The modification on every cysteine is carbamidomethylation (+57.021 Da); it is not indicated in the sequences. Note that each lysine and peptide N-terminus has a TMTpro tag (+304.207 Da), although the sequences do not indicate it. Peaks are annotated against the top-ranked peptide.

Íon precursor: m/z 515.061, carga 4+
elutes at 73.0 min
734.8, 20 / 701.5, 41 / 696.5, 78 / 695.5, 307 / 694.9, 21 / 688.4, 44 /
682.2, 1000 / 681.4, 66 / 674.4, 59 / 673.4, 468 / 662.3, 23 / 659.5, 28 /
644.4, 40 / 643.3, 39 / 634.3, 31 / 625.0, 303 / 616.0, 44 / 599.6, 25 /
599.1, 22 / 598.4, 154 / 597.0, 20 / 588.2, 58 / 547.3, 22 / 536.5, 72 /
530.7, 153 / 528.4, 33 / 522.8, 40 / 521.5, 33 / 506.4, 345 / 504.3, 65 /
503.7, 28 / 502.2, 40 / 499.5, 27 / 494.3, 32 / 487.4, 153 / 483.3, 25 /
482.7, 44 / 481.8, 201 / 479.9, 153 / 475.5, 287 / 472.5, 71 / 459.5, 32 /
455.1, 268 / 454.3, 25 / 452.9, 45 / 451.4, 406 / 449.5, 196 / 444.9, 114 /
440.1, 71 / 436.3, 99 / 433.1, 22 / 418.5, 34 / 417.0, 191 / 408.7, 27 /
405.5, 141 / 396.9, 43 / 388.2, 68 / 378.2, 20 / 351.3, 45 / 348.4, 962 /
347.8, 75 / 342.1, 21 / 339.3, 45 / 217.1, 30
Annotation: y3^2 (348.4); y4^2 (405.5); y1 (451.4); b2 (475.5); y2 (598.4); b6^2 (625.0); b7^2 (682.2); y3 (695.5); y3 M+1 (696.5); b4 (701.5)
Interpretation: GIPEDKNPFK
Confidence in the match: 0.95
Modifications: only the fixed ones
Matched intensity: 48%
Cleavages seen: 6 of 9
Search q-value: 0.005
Precursor neutral mass: 2056.215 Da

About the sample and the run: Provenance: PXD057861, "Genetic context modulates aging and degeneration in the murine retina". Source species: Mus musculus. Sample conditions: material: retina; mixed conditions: nine mouse strains at 4, 12 and 18 months, both sexes, plus pooled carrier channel. Digestion protease: trypsin. The fragmentation method was CID, and the measurements were made on Orbitrap Eclipse. MS2 resolution: low (0.5 m/z tolerance).